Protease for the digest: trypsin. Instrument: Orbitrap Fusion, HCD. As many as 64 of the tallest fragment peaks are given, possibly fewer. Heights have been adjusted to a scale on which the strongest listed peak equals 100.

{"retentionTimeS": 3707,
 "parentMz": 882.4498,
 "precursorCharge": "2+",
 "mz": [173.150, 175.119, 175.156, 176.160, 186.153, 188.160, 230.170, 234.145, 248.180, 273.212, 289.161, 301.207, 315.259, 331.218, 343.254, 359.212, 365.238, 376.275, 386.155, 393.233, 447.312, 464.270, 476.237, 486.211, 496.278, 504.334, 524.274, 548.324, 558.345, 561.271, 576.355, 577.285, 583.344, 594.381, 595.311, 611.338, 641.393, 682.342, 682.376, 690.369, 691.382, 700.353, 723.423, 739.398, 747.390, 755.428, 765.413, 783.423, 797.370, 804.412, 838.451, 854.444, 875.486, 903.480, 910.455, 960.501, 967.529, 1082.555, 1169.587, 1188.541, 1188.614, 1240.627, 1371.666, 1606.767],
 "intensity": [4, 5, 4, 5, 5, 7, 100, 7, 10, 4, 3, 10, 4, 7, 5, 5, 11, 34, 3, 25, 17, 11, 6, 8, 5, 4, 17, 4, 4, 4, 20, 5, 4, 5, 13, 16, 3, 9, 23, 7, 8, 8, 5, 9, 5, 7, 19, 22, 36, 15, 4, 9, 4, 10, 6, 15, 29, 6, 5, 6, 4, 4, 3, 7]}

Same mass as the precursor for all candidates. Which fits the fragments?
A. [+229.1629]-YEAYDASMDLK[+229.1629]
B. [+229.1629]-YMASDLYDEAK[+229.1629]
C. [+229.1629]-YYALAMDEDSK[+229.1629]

Which one? B, [+229.1629]-YMASDLYDEAK[+229.1629].

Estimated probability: 99%
Assigned peaks: 230.170 = tag ion, 365.238 = a1, 376.275 = y1, 393.233 = b1, 447.312 = y2, 496.278 = a2, 524.274 = b2, 558.345 = y3-18, 576.355 = y3, 595.311 = b3, 682.342 = b4, 691.382 = y4, 797.370 = b5, 854.444 = y5, 910.455 = b6, 967.529 = y6, 1082.555 = y7, 1169.587 = y8, 1188.541 = b8, 1240.627 = y9, 1371.666 = y10